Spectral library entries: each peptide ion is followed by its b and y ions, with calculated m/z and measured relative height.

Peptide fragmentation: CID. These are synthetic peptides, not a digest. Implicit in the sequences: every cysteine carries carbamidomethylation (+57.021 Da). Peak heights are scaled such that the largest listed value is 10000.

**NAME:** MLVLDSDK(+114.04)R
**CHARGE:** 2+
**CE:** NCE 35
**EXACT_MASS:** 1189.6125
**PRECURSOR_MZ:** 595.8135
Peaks
175.12; 200 y1
245.13; 4900 b2
344.20; 6001 b3
367.68; 100 y5^2
417.26; 7900 y2
424.22; 400 y6^2
457.28; 1200 b4
473.75; 5200 y7^2
530.29; 1600 y8^2
532.28; 1000 y3
572.31; 1899 b5
619.32; 3701 y4
659.34; 400 b6
734.34; 9702 y5
774.37; 4700 b7
847.43; 10000 y6
946.50; 5298 y7
1016.51; 500 b8
1059.58; 300 y8

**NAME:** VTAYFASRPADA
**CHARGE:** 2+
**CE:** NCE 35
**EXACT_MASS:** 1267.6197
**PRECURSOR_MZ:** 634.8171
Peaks
205.08; 100 y2
272.16; 200 b3
373.17; 6001 y4
417.71; 500 y8^2
435.22; 200 b4
448.73; 100 b8^2
499.24; 100 y9^2
529.27; 1200 y5
532.78; 100 b10^2
534.76; 100 y10^2
582.29; 600 b5
585.28; 100 y11^2
590.29; 900 b11^2
616.30; 1700 y6
653.33; 500 b6
687.34; 1500 y7
740.36; 500 b7
834.41; 1500 y8
896.46; 10000 b8
997.47; 500 y9
1064.55; 300 b10

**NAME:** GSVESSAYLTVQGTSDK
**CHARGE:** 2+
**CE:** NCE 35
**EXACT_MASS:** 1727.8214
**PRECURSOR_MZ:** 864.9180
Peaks
262.14; 200 y2
349.17; 1100 y3
373.17; 300 b4
450.22; 800 y4
460.20; 200 b5
474.75; 100 y9^2
507.24; 4600 y5
547.24; 500 b6
618.27; 2400 b7
635.30; 5098 y6
734.37; 4399 y7
743.36; 400 y14^2
781.34; 2000 b8
792.89; 300 y15^2
835.42; 10000 y8
836.41; 1801 y16^2
894.42; 2400 b9
948.50; 6699 y9
995.47; 1899 b10
1094.54; 2100 b11
1111.56; 8599 y10
1182.60; 2600 y11
1222.59; 2800 b12
1269.63; 1801 y12
1279.62; 900 b13
1356.66; 1600 y13
1380.66; 1300 b14
1467.70; 400 b15
1485.71; 400 y14
1582.72; 400 b16

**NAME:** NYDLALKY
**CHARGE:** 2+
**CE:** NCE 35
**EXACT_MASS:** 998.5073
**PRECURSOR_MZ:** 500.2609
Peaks
182.08; 4900 y1
278.11; 4299 b2
310.18; 4600 y2
393.14; 1600 b3
409.72; 2400 b7^2
423.26; 1600 y3
443.24; 1000 y7^2
494.30; 1500 y4
506.22; 200 b4
577.26; 1600 b5
607.38; 1700 y5
690.35; 6899 b6
722.41; 10000 y6
818.44; 8198 b7
885.47; 300 y7

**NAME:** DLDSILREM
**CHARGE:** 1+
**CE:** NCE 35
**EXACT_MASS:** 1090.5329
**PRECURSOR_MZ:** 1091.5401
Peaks
435.20; 100 y3
661.37; 200 y5
748.40; 10000 y6
813.45; 900 b7
863.43; 500 y7
942.49; 1400 b8
976.51; 6401 y8

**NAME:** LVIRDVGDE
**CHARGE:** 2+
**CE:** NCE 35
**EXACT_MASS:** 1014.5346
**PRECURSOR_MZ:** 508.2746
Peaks
148.06; 600 y1
213.16; 2900 b2
263.09; 1000 y2
320.11; 1700 y3
326.24; 400 b3
377.23; 100 b7^2
402.20; 600 y7^2
419.18; 400 y4
434.75; 1700 b8^2
451.73; 200 y8^2
482.34; 900 b4
534.20; 500 y5
597.37; 500 b5
690.31; 1700 y6
696.44; 4500 b6
753.46; 1700 b7
803.39; 10000 y7
868.49; 3501 b8
902.46; 300 y8

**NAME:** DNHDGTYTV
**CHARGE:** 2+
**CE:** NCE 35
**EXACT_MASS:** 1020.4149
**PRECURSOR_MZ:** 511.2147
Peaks
219.13; 5410 y2
367.14; 492 b3
382.20; 1639 y3
402.15; 328 b7^2
452.68; 10000 b8^2
453.70; 4590 y8^2
482.16; 328 b4
483.24; 984 y4
539.18; 328 b5
540.27; 328 y5
640.23; 2131 b6
655.29; 328 y6
792.35; 164 y7
803.30; 9180 b7
904.34; 7051 b8